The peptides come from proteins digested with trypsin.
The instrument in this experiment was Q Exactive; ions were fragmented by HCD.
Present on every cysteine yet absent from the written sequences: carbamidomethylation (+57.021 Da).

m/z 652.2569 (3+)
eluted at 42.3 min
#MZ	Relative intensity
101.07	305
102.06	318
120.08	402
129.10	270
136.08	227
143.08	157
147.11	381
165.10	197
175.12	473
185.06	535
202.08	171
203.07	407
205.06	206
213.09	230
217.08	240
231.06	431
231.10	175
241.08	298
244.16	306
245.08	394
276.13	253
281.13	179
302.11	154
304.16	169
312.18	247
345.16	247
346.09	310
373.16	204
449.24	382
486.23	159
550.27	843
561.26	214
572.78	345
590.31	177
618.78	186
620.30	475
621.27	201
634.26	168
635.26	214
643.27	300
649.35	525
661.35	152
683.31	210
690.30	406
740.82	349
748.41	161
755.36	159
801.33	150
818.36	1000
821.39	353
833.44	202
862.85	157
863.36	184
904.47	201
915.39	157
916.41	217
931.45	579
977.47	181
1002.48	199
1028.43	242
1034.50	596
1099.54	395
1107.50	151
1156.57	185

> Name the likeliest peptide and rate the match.
DDDEDEEDDEVSIHHR (near certain)

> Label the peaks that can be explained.
immonium E at 102.06 | y1 at 175.12 | a2 at 203.07 | b2 at 231.06 | y2 at 312.18 | b3 at 346.09 | y3 at 449.24 | y10²⁺ at 618.78 | y5 at 649.35 | y11²⁺ at 683.31 | y12²⁺ at 740.82 | y6 at 748.41 | y14²⁺ at 862.85 | y9 at 1107.50

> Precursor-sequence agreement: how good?
The computed m/z is 652.2560; the error is therefore +1.4 ppm.

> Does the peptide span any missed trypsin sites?
No missed cleavages.

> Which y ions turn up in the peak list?
y1, y2, y3, y5, y6, y9, y10, y11, y12 and y14.

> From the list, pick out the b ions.
b2 and b3.